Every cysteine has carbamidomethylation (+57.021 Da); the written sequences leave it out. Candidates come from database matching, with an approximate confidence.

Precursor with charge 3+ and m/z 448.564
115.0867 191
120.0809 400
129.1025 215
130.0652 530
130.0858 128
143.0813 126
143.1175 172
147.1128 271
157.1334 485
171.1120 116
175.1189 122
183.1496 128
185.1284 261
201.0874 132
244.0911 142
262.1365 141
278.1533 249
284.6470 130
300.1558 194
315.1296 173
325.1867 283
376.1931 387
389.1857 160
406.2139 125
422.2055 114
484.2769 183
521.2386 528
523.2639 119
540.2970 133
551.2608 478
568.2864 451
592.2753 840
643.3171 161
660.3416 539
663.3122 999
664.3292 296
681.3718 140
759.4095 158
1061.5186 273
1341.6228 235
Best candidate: PLNWGLAADQMK - 99%
Modifications: none
Chemical formula: C60H94N16O17S
Share of listed intensity explained: 61%
Cleavages seen: 8 of 11
Order not fixed by the main ion series: P1-N3, W4-G5
Peaks accounted for: internal AA-CO (115.0867), y1-H2O+ (129.1025), y1-NH3+ (130.0858), internal AA (143.0813), internal GL-CO (143.1175), y1+ (147.1128), internal LA-CO (157.1334), internal GL (171.1120), a2+ (183.1496), internal LA (185.1284), internal DQ (244.0911), y2+ (278.1533), internal ADQ (315.1296), b3+ (325.1867), y3-NH3+ (389.1857), y3+ (406.2139), y4+ (521.2386), b5-NH3+ (551.2608), b5+ (568.2864), y5+ (592.2753), y6+ (663.3122), b6+ (681.3718)

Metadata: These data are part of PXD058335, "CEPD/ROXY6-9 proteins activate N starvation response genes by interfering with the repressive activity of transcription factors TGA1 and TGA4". Sample source (organism): Arabidopsis thaliana. Recorded for this sample: strain: Col-0; material: root; treatment: biotin 150 µM, 1 h; extract: streptavidin pull-down of biotinylated proteins. Digestion enzyme: trypsin. The instrument used was Q Exactive HF. Fragment peaks have been charge-reduced to 1+ wherever their charge could be determined.